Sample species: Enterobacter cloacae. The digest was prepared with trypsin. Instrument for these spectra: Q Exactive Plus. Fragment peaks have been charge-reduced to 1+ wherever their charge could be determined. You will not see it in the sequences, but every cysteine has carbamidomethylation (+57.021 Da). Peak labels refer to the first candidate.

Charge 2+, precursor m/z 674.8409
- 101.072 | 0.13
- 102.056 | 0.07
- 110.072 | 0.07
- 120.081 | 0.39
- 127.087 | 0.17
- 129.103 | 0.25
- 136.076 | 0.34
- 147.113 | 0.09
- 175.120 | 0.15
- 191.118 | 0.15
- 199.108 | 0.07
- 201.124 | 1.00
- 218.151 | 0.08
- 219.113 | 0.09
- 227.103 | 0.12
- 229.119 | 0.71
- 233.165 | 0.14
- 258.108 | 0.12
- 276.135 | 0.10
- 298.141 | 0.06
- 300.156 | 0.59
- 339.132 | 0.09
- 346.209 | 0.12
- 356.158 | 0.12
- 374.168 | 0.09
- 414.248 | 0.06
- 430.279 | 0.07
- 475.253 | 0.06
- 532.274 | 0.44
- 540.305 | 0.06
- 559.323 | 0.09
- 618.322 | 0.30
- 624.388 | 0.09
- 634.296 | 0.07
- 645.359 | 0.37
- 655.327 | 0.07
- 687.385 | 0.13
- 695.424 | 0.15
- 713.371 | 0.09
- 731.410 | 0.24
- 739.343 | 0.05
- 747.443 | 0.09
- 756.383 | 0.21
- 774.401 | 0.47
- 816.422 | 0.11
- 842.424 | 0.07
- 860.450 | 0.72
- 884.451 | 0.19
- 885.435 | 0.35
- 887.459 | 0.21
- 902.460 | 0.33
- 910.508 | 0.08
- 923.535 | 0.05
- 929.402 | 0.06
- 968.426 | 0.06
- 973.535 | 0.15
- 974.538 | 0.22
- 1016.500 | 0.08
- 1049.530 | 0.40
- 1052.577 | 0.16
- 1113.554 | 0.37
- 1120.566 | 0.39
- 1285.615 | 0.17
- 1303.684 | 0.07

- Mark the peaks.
  y1 147.113
y2 218.151
y3 346.209
y4 475.253
y5 532.274
y6 645.359
y7 774.401
y8 902.460
y9 1049.530
y10 1120.566
b2 229.119
b3 300.156
y1-H2O 129.103
y7-H2O 756.383
y8-H2O 884.451
y8-NH3 885.435
a2 201.124
int AF-CO 191.118
int AF 219.113
int QE 258.108
int FQ 276.135
immonium Q 101.072
immonium E 102.056
immonium F 120.081

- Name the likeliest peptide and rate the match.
  DIAFQELGEQAK - 99%

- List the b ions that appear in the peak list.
  b2 and b3.